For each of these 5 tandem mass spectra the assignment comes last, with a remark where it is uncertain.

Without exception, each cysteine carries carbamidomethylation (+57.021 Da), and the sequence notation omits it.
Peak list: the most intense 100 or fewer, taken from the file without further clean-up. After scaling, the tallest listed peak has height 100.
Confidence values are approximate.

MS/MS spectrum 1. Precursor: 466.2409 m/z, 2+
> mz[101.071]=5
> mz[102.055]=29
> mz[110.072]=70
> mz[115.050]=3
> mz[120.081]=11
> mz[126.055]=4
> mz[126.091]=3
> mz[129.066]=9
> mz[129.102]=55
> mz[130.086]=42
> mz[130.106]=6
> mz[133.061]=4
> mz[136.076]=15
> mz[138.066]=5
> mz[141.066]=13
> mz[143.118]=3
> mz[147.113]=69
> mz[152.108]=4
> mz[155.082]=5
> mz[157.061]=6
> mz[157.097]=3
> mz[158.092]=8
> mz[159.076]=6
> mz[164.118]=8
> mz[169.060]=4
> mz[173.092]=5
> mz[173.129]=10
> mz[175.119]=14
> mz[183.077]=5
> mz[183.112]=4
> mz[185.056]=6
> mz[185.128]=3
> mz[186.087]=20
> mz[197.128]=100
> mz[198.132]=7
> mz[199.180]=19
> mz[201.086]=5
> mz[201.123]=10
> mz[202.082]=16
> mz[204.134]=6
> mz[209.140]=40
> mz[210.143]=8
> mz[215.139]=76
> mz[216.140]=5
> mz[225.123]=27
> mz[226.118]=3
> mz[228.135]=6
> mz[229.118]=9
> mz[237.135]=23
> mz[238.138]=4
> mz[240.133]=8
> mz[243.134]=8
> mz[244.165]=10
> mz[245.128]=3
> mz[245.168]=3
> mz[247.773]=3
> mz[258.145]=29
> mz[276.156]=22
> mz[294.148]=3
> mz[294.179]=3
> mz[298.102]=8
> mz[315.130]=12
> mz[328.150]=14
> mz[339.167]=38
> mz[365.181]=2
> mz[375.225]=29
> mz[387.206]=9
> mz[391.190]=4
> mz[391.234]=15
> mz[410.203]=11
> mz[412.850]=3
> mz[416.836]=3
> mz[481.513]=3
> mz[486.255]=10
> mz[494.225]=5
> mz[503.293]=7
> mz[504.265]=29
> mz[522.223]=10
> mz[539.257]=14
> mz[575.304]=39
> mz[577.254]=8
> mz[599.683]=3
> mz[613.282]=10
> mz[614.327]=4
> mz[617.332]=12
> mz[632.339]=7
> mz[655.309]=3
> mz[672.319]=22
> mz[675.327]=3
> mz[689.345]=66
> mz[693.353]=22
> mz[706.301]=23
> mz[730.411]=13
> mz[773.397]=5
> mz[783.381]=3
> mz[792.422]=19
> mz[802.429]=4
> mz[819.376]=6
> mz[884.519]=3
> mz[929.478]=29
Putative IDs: none found

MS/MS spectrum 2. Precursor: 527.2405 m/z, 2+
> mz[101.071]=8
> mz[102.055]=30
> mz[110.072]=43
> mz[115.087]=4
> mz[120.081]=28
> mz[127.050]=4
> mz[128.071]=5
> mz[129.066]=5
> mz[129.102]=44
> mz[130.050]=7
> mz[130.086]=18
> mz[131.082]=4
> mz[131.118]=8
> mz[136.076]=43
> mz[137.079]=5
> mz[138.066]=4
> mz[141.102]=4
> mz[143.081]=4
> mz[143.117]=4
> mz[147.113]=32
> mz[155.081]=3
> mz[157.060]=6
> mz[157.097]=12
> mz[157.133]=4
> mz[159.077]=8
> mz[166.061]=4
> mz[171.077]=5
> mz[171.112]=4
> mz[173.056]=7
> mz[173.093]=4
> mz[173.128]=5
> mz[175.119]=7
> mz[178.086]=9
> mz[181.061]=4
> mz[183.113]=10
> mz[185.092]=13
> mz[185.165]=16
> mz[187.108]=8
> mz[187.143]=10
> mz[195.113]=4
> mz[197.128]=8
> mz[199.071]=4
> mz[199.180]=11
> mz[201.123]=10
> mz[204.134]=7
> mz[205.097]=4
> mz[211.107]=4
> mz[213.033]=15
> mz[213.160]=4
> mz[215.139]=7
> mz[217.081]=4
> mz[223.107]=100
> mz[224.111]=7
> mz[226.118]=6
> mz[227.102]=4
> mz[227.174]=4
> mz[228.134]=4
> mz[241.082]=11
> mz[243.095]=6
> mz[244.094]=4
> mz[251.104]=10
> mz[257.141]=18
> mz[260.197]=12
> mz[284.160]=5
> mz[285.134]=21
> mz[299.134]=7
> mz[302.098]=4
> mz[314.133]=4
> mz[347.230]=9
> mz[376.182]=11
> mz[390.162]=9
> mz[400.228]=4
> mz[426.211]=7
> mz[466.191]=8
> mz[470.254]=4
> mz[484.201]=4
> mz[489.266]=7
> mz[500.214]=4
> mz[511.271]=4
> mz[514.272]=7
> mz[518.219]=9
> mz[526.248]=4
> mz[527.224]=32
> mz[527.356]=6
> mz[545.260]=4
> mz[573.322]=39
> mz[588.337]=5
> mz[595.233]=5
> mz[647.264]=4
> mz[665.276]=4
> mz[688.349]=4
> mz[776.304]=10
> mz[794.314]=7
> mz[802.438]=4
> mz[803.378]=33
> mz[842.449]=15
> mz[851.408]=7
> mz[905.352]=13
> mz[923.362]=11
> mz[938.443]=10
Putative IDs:
1) SYDDPESLK (90%)
Modified residues: none
Monoisotopic mass: 1052.4662 Da
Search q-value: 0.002
Fragment assignments:
102.06: immonium E
129.10: y(1)-H2O+
130.09: y(1)-NH3+
136.08: immonium Y
137.08: immonium Y isotope
147.11: y(1)+
223.11: a(2)+
224.11: a(2)+ isotope
251.10: b(2)+
260.20: y(2)+
314.13: internal-PES
347.23: y(3)+
573.32: y(5)+
688.35: y(6)+
803.38: y(7)+

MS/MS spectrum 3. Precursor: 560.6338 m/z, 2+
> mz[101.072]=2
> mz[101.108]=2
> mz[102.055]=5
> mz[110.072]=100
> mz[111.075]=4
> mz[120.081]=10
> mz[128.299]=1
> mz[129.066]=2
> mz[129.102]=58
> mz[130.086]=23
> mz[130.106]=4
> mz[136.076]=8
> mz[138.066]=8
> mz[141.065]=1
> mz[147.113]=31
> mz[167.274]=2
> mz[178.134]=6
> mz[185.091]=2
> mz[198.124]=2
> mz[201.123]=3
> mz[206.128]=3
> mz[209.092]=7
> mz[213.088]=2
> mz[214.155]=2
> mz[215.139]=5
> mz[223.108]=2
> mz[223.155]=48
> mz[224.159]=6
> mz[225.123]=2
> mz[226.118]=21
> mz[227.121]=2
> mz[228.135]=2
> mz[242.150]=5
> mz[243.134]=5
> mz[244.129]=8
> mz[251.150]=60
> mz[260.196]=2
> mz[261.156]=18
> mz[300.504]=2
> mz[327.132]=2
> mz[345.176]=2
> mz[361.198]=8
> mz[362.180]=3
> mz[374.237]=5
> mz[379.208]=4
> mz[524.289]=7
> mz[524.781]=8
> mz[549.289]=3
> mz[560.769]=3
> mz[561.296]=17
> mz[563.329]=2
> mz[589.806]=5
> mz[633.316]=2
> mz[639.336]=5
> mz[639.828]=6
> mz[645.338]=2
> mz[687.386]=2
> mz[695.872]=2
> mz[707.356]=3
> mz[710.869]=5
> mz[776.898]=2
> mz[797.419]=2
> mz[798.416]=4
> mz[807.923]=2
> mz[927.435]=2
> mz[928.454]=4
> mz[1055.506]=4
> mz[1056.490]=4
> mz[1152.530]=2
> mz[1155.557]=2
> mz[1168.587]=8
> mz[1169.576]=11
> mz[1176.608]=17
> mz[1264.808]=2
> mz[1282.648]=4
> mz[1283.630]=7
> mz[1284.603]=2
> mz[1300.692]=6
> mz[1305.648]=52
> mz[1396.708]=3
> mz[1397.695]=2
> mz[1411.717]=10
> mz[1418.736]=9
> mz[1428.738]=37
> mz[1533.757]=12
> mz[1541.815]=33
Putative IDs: unassigned

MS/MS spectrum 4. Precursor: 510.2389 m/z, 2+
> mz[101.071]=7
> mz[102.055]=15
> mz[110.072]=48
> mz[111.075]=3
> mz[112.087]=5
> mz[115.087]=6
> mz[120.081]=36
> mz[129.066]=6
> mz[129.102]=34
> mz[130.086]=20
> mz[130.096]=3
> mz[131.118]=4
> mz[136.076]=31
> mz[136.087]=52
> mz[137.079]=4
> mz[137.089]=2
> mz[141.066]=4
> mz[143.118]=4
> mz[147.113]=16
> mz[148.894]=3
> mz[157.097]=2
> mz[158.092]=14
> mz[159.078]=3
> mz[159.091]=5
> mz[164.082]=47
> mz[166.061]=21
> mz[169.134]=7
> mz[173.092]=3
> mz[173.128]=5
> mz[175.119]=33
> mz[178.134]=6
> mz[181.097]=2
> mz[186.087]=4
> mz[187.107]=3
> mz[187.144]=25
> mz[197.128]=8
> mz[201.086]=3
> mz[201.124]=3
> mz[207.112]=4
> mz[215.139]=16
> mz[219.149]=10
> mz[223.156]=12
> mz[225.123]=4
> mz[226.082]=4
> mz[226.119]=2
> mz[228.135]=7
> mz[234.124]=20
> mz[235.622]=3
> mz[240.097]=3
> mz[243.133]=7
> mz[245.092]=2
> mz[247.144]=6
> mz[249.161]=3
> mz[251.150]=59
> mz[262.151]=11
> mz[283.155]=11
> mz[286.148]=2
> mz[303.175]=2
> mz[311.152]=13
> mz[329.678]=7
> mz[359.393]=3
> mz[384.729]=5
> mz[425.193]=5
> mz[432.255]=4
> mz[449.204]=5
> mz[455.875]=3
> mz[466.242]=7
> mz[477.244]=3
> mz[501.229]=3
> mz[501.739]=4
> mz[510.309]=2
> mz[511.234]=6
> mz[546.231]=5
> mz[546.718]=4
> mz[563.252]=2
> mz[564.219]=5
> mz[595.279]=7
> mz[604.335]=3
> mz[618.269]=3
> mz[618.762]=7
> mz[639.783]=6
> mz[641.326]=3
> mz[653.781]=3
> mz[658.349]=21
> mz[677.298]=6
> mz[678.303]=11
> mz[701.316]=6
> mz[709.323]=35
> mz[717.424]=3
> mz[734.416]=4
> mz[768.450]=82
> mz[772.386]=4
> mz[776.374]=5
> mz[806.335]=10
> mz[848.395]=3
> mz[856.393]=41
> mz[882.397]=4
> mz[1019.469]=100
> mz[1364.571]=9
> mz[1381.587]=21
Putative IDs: no confident match

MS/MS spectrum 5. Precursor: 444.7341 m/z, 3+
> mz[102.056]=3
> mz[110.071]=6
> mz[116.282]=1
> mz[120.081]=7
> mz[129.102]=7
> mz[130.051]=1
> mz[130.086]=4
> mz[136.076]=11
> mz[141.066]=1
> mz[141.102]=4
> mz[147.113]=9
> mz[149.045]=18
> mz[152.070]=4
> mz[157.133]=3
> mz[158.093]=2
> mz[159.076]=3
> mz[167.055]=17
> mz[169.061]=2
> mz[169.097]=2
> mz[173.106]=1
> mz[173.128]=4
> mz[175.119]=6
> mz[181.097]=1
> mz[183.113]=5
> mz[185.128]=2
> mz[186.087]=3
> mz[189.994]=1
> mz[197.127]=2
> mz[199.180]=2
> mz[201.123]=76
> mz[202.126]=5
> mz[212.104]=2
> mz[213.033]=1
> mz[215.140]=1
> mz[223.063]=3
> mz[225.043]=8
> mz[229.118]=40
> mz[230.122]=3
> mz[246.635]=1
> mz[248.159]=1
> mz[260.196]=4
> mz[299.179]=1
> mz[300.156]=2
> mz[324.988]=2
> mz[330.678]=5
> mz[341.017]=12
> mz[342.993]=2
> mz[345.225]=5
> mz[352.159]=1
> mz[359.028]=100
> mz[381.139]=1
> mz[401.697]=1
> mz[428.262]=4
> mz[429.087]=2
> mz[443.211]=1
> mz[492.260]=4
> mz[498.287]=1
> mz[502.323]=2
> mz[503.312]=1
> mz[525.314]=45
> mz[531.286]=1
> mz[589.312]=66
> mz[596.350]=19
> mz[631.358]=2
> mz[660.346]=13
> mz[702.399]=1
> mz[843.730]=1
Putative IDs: unidentified

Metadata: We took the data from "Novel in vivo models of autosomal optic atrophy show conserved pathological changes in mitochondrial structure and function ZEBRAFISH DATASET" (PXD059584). Source organism: Danio rerio. Digestion was done with trypsin. The data come from Q Exactive. Processing: isotope clusters collapsed and converted to charge 1; other peaks left as measured.